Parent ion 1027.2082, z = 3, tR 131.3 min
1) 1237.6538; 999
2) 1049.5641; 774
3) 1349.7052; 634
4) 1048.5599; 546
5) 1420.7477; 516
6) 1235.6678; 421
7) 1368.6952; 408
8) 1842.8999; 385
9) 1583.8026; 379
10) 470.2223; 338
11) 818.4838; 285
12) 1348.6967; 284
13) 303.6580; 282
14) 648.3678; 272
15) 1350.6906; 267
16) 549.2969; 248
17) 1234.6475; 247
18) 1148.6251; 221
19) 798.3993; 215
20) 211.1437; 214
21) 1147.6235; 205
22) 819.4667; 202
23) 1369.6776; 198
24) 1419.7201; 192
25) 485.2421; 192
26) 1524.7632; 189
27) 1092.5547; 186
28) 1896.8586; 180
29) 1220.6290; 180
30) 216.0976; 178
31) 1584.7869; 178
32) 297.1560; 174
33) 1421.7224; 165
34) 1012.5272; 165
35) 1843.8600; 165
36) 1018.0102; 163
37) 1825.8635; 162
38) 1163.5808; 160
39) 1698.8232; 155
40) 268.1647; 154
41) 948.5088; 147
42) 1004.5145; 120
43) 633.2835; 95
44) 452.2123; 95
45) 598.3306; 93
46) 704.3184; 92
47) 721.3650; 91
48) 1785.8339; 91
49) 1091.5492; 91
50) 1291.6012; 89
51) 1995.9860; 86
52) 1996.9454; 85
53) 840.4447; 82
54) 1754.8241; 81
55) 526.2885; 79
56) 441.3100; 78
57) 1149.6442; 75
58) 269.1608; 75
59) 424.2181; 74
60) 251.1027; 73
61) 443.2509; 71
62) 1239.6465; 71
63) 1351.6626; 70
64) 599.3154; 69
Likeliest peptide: GASVTDITILIVAADDGVMPQTIEAINHSK
Conf.: strong
Next best: -
Theoretical neutral mass: 3078.5907 Da
Intensity explained: 27%
Bonds covered: 11 of 29
From protein: Translation initiation factor IF-2 (infB, Q8DVP9)
Order not shown by the fragments: G1-S3, V4-I11, V12-A13, G17-V18, P20-Q21, T22-I23, E24-A25, N27-K30
Matched peaks:
216.0976: b3
297.1560: b4-H2O
443.2509: internal-DITI
485.2421: y4
598.3306: y5
798.3993: y7
840.4447: b9-H2O
1012.5272: y9
1220.6290: y11-NH3
1237.6538: y11
1350.6906: y12-H2O
1351.6626: y12-NH3
1368.6952: y12
1524.7632: y14
1754.8241: y16
1825.8635: y17
1995.9860: y19

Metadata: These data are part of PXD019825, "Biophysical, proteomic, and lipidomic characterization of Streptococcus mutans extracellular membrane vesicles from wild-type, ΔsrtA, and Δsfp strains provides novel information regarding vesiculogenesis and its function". Species: Streptococcus mutans serotype C. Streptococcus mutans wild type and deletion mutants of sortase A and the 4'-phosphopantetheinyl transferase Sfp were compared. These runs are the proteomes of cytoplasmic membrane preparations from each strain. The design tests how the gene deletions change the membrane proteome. Conditions of this sample: material: cytoplasmic membrane; medium: Terleckyj defined medium; genotype: wild type. Proteins were proteolysed with trypsin. Acquired on Q Exactive HF.